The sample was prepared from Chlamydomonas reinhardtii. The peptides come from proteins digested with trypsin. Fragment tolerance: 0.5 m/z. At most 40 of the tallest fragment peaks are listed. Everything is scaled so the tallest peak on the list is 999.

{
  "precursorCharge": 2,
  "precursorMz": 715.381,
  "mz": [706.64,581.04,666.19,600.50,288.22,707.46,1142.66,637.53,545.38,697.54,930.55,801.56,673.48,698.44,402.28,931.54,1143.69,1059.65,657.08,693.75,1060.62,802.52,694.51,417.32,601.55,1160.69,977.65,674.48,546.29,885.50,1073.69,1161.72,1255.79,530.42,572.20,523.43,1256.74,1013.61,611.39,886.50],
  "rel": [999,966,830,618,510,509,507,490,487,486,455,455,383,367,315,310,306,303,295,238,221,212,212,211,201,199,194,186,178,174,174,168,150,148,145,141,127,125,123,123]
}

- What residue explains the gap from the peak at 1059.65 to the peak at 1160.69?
  The interval measures 101.04 and matches threonine (T), residue mass 101.05.

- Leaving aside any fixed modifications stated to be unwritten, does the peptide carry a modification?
  No reportable modification.

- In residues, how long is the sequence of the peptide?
  12 residues long.

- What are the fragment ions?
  {"706.64": "precursor-H2O++", "581.04": "y9++", "666.19": "y11++", "288.22": "y2+", "1142.66": "b10+", "637.53": "y10++", "545.38": "y4+", "930.55": "y7+", "801.56": "y6+", "673.48": "y5+", "931.54": "y7+ isotope", "1143.69": "b10+ isotope", "1059.65": "y8+", "657.08": "y11-H2O++", "1060.62": "y8+ isotope", "802.52": "y6+ isotope", "417.32": "y3+", "1160.69": "y9+", "674.48": "y5+ isotope", "546.29": "y4+ isotope", "885.50": "b8+", "1161.72": "y9+ isotope", "1255.79": "b11+", "530.42": "y8++", "1013.61": "b9+", "611.39": "b6-H2O+", "886.50": "b8+ isotope"}

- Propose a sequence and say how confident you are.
  VGLTEEQKQEIR - high

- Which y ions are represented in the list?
  y2, y3, y4, y5, y6, y7, y8, y9, y10 and y11.

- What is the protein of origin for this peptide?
  Caltractin (P05434), residues 20 to 31.

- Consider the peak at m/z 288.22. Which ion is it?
  m/z: 288.22 | Ion: y2+ | Description: the last 2 residues (IR), charge 1+

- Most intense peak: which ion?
  At m/z 706.64 the ion is precursor-H2O++, which denotes the whole peptide after loss of water.